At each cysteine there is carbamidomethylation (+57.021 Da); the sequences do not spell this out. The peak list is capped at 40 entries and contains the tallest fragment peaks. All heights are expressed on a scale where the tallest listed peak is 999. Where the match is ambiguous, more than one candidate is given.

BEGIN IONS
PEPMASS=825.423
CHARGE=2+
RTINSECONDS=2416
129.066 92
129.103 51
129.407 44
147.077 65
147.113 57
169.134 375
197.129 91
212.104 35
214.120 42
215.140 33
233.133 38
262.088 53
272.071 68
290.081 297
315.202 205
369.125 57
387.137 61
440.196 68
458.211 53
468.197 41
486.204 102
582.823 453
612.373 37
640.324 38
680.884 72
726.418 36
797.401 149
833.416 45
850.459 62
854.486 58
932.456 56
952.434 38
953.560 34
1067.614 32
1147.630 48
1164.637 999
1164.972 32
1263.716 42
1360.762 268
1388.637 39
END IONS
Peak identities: y1 +K (147.113); y3 +PA (315.202); y6 +SPI (612.373); y7 +N (726.418); y8 +Q (854.486); y9 +V (953.560); y11 +PN (1164.637); y11++ (582.823); y12 +V (1263.716); y13 +P (1360.762); y13++ (680.884); b2 +EC (290.081); b3 +P (387.137); b4 +V (486.204); y1-H2O (129.103); y11-NH3 (1147.630); b2-H2O (272.071); b3-H2O (369.125); b4-H2O (468.197); a2 (262.088); a4 (458.211); int(PV-CO) (169.134); int(PV) (197.129); int(PN) (212.104); int(NV) (214.120)
Candidates:
#1 ECPVPNVQNSPIPAK: 99%
Mods: only the fixed ones
Elemental formula: C71H116N20O23S
Calculated monoisotopic mass: 1648.8243 Da
Explained intensity: 81%
Bond coverage: 9 of 14
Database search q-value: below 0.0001
From protein: AP2-associated protein kinase 1 (Aak1, Q3UHJ0)
Protein's organism: Mus musculus
Order taken from the database: E1-C2, P5-N6, S10-I12, P13-A14

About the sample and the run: The sample was prepared from Mus musculus. Nuclear/cytoplasmic protein kit extraction, sonication, acetone precipitation, trypsin digestion, DTT/IAA; nanoLC (EASY-nLC 1200, 25 cm C18, 90 min gradient) on Orbitrap Exploris 480 with FAIMS (-45/-65 V), DDA top-25 HCD. Digestion enzyme: trypsin. MS instrument: Orbitrap Exploris 480 | fragmentation: HCD.